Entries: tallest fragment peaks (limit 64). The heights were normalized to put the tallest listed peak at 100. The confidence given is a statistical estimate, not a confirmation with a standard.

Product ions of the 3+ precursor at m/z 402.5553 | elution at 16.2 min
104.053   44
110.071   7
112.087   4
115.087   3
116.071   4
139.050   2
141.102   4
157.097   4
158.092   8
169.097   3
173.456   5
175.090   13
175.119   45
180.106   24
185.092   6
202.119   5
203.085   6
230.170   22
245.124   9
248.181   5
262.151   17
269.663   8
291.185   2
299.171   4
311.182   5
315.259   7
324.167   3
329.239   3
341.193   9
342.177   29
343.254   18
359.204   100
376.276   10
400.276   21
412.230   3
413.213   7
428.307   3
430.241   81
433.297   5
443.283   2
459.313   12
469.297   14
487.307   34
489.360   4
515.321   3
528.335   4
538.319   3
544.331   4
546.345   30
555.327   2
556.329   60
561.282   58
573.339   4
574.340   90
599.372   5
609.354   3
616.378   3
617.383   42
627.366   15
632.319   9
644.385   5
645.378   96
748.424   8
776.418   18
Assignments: 175.119 (y1+ +R) | 262.151 (y2+ +S) | 359.204 (y3+ +P) | 180.106 (y3++) | 430.241 (y4+ +A) | 561.282 (y5+ +M) | 632.319 (y6+ +A) | 343.254 (b1+ +[+229.1629]-L) | 400.276 (b2+ +G) | 487.307 (b3+ +S) | 574.340 (b4+ +S) | 645.378 (b5+ +A) | 776.418 (b6+ +M) | 158.092 (y1-NH3+) | 245.124 (y2-NH3+) | 341.193 (y3-H2O+) | 342.177 (y3-NH3+) | 412.230 (y4-H2O+) | 413.213 (y4-NH3+) | 469.297 (b3-H2O+) | 556.329 (b4-H2O+) | 627.366 (b5-H2O+) | 315.259 (a1+) | 459.313 (a3+) | 546.345 (a4+) | 617.383 (a5+) | 748.424 (a6+) | 141.102 (internal-AP-CO) | 157.097 (internal-PS-CO) | 169.097 (internal-AP) | 175.090 (internal-AM-CO) | 185.092 (internal-PS) | 203.085 (internal-AM) | 104.053 (imm(M)) | 112.087 (imm(R-NH3)) | 230.170 (intact tag)
Peptide: [+229.1629]-LGSSAMAPSR
Certainty: 0.99
Also possible: n/a
Chemical formula: C47[13C]4H89N14[15N]O16S
Monoisotopic mass: 1204.6437 Da
Explained intensity: 89%
From protein: Isoform 2 of Triosephosphate isomerase (TPI1, P60174-3)
Protein positions: 33-42
Measured neutral mass: 1204.644 Da

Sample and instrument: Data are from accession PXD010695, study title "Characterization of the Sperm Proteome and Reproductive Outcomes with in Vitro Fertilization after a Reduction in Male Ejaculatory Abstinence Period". The sample originates from Homo sapiens. Conditions of this sample: material: sperm from semen; clinical group: normal. enzyme=trypsin. For these measurements the instrument was Orbitrap Fusion and fragmentation was done by HCD.